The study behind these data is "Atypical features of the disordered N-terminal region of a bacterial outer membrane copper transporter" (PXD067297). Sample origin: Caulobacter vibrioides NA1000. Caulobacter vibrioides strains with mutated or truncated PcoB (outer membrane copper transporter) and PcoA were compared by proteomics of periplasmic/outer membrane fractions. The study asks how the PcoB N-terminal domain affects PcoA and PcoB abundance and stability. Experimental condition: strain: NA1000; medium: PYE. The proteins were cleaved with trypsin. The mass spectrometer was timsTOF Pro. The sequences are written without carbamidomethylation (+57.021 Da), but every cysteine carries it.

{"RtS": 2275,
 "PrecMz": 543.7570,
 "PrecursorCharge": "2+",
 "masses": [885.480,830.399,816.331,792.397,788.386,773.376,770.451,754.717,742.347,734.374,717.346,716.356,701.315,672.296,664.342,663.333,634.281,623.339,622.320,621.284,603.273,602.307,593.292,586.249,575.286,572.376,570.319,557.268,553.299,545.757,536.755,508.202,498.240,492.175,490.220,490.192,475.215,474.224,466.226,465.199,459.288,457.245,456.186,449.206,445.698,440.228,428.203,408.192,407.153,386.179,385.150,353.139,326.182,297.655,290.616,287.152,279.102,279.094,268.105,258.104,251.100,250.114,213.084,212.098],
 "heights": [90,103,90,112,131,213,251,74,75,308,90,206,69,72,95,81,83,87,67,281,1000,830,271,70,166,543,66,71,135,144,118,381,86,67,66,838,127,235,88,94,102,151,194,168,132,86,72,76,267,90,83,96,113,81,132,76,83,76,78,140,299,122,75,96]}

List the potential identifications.
DYQTILNYG
Estimated confidence: 98%
Runners-up: none close

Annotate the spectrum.
a2 (251.100) | b2 (279.094) | y3 (353.139) | b3 (407.153) | y4-NH3 (449.206) | y4 (466.226) | b4-H2O (490.192) | b4 (508.202) | a5 (593.292) | b5-H2O (603.273) | b5 (621.284) | y6-NH3 (663.333) | b6-H2O (716.356) | b6-NH3 (717.346) | b6 (734.374) | b7-H2O (830.399)

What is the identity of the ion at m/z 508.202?
mz=508.202; ion=b4; description=the first 4 residues (DYQT), charge 1+

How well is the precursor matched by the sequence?
The calculated m/z equals 543.7587; accordingly, the error equals -3.2 ppm.

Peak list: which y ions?
y3 and y4.